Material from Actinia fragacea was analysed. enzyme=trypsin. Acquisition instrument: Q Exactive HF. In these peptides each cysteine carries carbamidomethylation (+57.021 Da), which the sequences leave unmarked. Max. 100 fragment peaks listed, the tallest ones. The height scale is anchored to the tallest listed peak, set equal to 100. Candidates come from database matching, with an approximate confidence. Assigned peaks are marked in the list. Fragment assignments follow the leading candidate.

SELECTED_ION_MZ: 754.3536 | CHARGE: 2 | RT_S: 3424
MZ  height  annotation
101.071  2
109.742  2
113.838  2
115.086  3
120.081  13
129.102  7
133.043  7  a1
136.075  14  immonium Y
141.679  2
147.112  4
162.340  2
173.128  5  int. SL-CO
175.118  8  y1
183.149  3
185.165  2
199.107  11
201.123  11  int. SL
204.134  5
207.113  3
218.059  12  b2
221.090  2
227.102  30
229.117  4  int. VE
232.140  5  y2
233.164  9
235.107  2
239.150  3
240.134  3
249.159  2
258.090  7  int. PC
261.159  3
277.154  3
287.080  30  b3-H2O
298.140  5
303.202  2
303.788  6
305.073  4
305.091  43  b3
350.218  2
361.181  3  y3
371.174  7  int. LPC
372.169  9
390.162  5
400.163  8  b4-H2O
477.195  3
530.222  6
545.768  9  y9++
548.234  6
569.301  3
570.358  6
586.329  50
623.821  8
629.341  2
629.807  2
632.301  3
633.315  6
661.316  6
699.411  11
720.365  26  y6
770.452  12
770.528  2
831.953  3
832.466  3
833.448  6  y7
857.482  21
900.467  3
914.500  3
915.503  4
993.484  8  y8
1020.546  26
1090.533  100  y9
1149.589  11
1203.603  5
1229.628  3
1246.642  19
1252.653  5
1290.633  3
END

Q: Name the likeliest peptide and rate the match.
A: CGSLPCLPYVEGR
Est. probability: 99%
Looks chimeric with: LFPEYSAIPVQSR [z=2] - 261.159 b2; 586.329 y5; 699.411 y6; 770.452 y7; 857.482 y8; 1020.546 y9; 1149.589 y10; 1246.642 y11